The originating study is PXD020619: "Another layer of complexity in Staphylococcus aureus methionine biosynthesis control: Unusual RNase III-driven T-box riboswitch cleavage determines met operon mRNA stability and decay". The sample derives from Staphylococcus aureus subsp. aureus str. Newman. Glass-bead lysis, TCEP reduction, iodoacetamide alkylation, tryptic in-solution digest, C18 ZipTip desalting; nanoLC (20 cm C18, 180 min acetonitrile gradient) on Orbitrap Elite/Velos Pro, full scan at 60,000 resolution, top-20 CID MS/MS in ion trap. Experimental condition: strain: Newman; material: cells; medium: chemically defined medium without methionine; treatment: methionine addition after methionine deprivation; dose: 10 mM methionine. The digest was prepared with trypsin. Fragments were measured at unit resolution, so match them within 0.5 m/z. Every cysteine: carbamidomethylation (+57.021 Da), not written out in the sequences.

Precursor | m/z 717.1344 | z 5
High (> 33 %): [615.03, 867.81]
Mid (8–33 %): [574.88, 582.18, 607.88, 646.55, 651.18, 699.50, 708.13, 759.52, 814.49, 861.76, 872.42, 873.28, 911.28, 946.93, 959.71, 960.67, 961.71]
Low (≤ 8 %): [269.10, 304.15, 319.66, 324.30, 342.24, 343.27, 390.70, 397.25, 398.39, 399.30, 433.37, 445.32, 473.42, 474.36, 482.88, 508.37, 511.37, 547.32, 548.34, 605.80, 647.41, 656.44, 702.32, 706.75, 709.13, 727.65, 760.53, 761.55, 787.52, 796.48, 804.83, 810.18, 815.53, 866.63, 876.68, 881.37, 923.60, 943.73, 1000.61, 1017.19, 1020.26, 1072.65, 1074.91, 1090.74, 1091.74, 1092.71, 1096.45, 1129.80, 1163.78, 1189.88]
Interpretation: AYHENNGEGHRDEVIVPDSAHGTNPASASFAGFK (probable)
Formula: C154H225N47O53
Calculated mass: 3580.6356 Da
Precursor mass error: +0.0 ppm
Intensity explained: 44%
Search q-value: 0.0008
Source protein: Probable glycine dehydrogenase (decarboxylating) subunit 2 (gcvPB, A6QH79)
Protein's organism: Staphylococcus aureus
Measured neutral mass: 3580.636 Da
Residues whose order the peaks leave open: A1-V16, S19-N24, P25-A26, S27-A28, S29-K34
Interpreted peaks: 656.44 (y6), 814.49 (y8), 911.28 (b16^2), 959.71 (b17^2), 1017.19 (b18^2), 867.81 (b24^3), 796.48 (y8-H2O), 872.42 (y18-H2O^2), 582.18 (y18-H2O^3), 615.03 (b5 or y19-H2O^3), 861.76 (b15^2 or b24-H2O^3), 815.53 (y8 iso1)